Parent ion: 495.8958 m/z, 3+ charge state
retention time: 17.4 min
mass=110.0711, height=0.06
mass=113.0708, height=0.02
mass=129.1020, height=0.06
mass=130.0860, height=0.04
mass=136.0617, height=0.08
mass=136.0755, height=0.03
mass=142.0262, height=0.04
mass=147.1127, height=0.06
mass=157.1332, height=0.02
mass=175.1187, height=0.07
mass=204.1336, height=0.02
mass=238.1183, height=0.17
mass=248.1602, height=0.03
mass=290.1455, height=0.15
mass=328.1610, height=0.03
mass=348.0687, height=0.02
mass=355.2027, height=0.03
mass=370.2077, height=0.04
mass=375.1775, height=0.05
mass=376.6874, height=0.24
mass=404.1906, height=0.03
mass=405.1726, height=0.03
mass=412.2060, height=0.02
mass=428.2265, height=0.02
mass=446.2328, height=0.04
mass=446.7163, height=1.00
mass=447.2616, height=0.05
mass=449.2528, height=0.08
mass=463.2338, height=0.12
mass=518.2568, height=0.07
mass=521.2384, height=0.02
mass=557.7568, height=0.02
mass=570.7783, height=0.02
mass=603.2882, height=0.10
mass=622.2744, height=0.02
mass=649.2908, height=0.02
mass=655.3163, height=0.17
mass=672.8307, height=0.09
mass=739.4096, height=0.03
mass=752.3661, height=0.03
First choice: IEETTSDYDREK, 0.70; or something unlisted, 0.30
Precursor neutral mass: 1484.666 Da
Fragment assignments: 129.1020 = y1-H2O | 147.1127 = y1 | 130.0860 = y1-NH3 | 136.0755 = immonium Y | 404.1906 = y6-H2O^2+ | 622.2744 = y10^2+ | 557.7568 = y9^2+

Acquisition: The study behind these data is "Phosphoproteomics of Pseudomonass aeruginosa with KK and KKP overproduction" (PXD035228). Source organism: Pseudomonas aeruginosa PAO1. The sample: strain: PAO1; genotype: overexpression of pfkA-pfkB-pfpC (KKP) from pHERD20T; treatment: L-arabinose induction; medium: LB with ampicillin. Digestion was done with trypsin. Instrument = Q Exactive HF; fragmentation = HCD.